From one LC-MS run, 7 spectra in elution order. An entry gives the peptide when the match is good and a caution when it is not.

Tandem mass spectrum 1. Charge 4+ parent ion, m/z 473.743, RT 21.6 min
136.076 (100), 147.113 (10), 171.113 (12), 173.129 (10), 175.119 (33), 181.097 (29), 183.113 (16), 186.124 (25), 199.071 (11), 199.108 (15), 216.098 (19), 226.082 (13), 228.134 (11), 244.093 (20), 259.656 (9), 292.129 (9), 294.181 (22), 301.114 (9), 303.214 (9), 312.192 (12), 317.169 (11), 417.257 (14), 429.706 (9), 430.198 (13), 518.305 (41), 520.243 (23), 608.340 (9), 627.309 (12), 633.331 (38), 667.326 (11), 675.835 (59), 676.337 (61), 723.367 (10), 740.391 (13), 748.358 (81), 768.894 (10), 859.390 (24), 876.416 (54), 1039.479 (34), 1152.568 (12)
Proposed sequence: INEGKPTLYQDDTNKR, high, 99%
Fragment annotation: y1 (175.119); y2 (303.214); y3 (417.257); y4 (518.305); y4 2+ (259.656); y5 (633.331); y5 2+ (317.169); y6 (748.358); y7 (876.416); y8 (1039.479); y8 2+ (520.243); y9 (1152.568); y10 2+ (627.309); y11 2+ (675.835); b2 (228.134); b7 (740.391); y7-NH3 (859.390); y7-H2O 2+ (429.706); y7-NH3 2+ (430.198); y11-NH3 2+ (667.326); b7-NH3 (723.367); int PT-CO (171.113); int PT-H2O (181.097); int GK (186.124); int PT (199.108); int TN (216.098); int NE-H2O (226.082); int NE (244.093); int YQ (292.129); int PTL-H2O (294.181); int NEG (301.114); int PTL (312.192); imm(Y) (136.076); y11 2+ iso1 (676.337)

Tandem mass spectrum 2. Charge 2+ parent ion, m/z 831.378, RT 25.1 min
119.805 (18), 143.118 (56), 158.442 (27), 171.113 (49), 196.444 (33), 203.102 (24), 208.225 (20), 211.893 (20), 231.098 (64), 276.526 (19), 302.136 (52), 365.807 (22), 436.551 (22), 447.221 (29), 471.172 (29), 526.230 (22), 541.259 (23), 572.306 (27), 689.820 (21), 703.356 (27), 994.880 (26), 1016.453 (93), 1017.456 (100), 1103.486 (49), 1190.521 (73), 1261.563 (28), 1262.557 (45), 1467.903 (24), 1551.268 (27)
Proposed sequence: AVTEASSPDEEVGNEK, fairly high, 90%
Fragment annotation: y4 (447.221); y9 (1016.453); y10 (1103.486); y11 (1190.521); y12 (1261.563); b2 (171.113); b6-H2O (541.259); a2 (143.118); int TEA (302.136); int PDEE (471.172); y9 iso1 (1017.456)

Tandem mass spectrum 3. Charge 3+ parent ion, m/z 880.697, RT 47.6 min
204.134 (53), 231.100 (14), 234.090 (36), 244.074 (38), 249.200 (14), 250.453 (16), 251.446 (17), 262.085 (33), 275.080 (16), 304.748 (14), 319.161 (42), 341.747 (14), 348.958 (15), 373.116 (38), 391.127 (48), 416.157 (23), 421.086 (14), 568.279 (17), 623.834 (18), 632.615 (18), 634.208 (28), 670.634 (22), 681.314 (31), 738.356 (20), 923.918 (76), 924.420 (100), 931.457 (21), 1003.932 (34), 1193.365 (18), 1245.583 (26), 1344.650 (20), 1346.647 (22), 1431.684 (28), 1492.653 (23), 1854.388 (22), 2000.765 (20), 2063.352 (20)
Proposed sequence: C[+57.0215]TEENC[+57.0215]PGTC[+57.0215]SVEGGAHINTFDGK, fairly high, 90%
Fragment annotation: y2 (204.134); y3 (319.161); y6 (681.314); y8 (931.457); y12 (1245.583); y13 (1344.650); y14 (1431.684); y18 2+ (923.918); y19 2+ (1003.932); b2 (262.085); b3 (391.127); b5 (634.208); b2-H2O (244.074); b3-H2O (373.116); a2 (234.090); int NC[+57.0215] (275.080); int C[+57.0215]PGT (416.157); y18 2+ iso1 (924.420)

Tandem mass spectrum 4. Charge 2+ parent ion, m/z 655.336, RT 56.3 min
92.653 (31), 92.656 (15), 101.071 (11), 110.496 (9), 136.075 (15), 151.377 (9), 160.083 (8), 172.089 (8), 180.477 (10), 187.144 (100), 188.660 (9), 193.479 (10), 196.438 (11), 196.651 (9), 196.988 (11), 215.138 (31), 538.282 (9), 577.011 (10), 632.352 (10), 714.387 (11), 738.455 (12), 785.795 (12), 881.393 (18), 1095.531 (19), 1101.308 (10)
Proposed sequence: TITLDNNYEVK, fairly high, 90%
Fragment annotation: y4 (538.282); y7 (881.393); y9 (1095.531); b2 (215.138); a2 (187.144); imm(Y) (136.075)

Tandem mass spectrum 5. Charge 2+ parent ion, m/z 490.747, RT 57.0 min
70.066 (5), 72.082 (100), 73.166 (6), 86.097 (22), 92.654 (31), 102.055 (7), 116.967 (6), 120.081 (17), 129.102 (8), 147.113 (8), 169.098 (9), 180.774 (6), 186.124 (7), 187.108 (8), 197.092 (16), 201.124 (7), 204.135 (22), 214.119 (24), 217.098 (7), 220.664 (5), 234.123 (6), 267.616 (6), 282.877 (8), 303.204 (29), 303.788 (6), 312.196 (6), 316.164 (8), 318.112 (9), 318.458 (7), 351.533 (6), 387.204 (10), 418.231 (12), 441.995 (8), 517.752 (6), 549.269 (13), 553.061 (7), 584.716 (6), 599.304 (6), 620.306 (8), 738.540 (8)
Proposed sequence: VNFAMDVGK, high, 99%
Fragment annotation: y1 (147.113); y2 (204.135); y3 (303.204); y4 (418.231); y5 (549.269); y6 (620.306); b2 (214.119); y1-H2O (129.102); y2-NH3 (187.108); b2-NH3 (197.092); a2 (186.124); int AMD (318.112); imm(V) (72.082); imm(F) (120.081)

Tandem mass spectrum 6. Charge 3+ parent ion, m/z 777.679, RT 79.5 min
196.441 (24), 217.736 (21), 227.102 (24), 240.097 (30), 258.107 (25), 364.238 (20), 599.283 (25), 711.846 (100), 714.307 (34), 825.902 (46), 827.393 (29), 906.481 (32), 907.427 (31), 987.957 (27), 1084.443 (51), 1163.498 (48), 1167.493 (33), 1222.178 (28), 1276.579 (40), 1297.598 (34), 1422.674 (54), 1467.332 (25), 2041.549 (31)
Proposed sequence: MPEC[+57.0215]YLDPDTERDASYGALK, low, 60%
Fragment annotation: y13 (1422.674); y13 2+ (711.846); y15 2+ (825.902); y16 2+ (907.427); b19-NH3 2+ (1084.443); int PDTER (599.283); int PDTERD (714.307)

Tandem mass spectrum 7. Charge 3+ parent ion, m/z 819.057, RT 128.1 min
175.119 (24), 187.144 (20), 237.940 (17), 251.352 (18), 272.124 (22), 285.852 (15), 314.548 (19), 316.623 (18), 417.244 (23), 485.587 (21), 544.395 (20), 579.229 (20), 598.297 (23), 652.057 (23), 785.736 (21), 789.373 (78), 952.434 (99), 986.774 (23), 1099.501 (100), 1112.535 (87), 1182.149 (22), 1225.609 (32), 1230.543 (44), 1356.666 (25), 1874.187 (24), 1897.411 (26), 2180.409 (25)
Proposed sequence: LAFEHLETGNIMFYQEDLER, fairly high, 90%
Fragment annotation: y1 (175.119); y3 (417.244); y6 (789.373); y7 (952.434); y8 (1099.501); y9 (1230.543); b5 (598.297); b10 (1112.535); b11 (1225.609); b12 (1356.666)

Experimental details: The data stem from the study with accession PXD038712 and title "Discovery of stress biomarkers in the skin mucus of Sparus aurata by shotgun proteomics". Sample species: Sparus aurata. Conditions of this sample: material: skin mucus; treatment: hypoxia. Digestion of the proteins employed trypsin. Instrument | Q Exactive.